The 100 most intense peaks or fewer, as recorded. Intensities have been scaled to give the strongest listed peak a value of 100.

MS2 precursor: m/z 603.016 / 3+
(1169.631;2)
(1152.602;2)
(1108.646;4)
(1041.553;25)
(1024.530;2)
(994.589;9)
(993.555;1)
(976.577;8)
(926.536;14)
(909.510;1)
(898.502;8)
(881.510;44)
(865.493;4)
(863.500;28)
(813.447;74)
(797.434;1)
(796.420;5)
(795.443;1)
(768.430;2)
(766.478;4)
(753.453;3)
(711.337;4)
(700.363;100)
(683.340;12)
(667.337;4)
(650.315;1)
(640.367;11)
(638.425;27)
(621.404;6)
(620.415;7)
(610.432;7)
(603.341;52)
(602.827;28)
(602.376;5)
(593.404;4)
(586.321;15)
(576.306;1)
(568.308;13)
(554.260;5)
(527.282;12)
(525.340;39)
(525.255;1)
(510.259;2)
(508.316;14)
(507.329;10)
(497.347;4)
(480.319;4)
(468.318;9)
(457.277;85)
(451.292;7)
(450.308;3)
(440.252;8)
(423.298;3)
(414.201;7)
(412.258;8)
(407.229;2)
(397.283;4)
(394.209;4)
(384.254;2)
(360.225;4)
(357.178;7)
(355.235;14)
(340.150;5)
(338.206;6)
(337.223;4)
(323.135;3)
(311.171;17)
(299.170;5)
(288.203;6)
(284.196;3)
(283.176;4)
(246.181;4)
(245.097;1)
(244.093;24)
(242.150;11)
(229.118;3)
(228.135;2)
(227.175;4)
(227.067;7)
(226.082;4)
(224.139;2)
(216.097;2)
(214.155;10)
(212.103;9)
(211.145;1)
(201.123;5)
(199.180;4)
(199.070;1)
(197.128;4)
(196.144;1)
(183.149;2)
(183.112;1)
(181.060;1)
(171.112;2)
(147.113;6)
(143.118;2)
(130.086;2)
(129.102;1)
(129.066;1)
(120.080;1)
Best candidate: QILLGIQDLLNEPNVK [firm]
Modifications: none; Formula: C81H139N21O25; Explained intensity: 79%; Cleavages seen: 14 of 15; Protein: SFRICE_003562 (LOC118268950, A0A2H1VQQ8); Residues: 111-126; Species: Spodoptera frugiperda; Neutral mass: 1806.026 Da; Order not shown by the fragments: Q1-I2
Fragment assignments:
147.113  y1
246.181  y2
360.225  y3
457.277  y4
586.321  y5
700.363  y6
813.447  y7
407.229  y7^2
926.536  y8
1041.553  y9
242.150  b2
355.235  b3
468.318  b4
525.340  b5
638.425  b6
766.478  b7
881.510  b8
994.589  b9
129.102  y1-H2O
130.086  y1-NH3
440.252  y4-NH3
568.308  y5-H2O
683.340  y6-NH3
795.443  y7-H2O
796.420  y7-NH3
909.510  y8-NH3
1024.530  y9-NH3
1152.602  y10-NH3
576.306  y10-H2O^2
224.139  b2-H2O
337.223  b3-H2O
338.206  b3-NH3
450.308  b4-H2O
451.292  b4-NH3
507.329  b5-H2O
508.316  b5-NH3
620.415  b6-H2O
621.404  b6-NH3
863.500  b8-H2O
976.577  b9-H2O
214.155  a2
497.347  a5
610.432  a6
143.118  internal LG-CO
171.112  internal LG
199.180  internal IL-CO
201.123  internal DL-CO
212.103  internal PN
216.097  internal QD-CO
227.175  internal IL
228.135  internal LN
229.118  internal DL
244.093  internal QD
284.196  internal LLG
299.170  internal GIQ
311.171  internal PNV
357.178  internal IQD
397.283  internal ILLG
412.258  internal LGIQ
414.201  internal GIQD
245.097  internal QD M+1

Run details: The study covers Spodoptera frugiperda and Trichoplusia ni. Digest: trypsin. Processing: isotope clusters collapsed and converted to charge 1; other peaks left as measured.